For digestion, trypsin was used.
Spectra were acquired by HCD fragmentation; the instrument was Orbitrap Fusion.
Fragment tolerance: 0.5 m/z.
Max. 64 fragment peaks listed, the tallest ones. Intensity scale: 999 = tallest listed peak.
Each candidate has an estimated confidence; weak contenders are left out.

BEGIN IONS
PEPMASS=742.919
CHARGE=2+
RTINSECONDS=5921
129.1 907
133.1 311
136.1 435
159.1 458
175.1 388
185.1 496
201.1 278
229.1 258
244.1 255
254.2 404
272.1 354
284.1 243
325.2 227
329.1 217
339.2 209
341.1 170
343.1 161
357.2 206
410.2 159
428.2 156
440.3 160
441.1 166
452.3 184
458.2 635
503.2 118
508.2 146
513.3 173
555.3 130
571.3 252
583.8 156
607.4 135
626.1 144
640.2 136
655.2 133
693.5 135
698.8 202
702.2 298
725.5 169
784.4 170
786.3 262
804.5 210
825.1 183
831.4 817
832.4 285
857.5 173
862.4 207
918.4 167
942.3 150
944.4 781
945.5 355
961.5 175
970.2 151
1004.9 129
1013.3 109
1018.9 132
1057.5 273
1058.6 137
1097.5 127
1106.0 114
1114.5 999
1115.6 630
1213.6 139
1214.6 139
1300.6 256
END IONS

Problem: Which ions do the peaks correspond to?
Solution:
175.1 y1 +R
458.2 y3 +PW
571.3 y4 +I
702.2 y5 +M
831.4 y6 +E
944.4 y7 +I
1057.5 y8 +L
1114.5 y9 +G
1213.6 y10 +V
607.4 y10^2
1300.6 y11 +S
185.1 b2 +LA
272.1 b3 +S
428.2 b5 +VG
1097.5 y9-17
410.2 b5-18
244.1 a3
513.3 a6
343.1 a4 or y2-18
159.1 imm. W
832.4 y6 M+1
945.5 y7 M+1
1058.6 y8 M+1
1115.6 y9 M+1

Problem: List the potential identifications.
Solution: LASVGLIEMIPWR, probability 99%

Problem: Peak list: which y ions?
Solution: y1, y3, y4, y5, y6, y7, y8, y9, y10 and y11.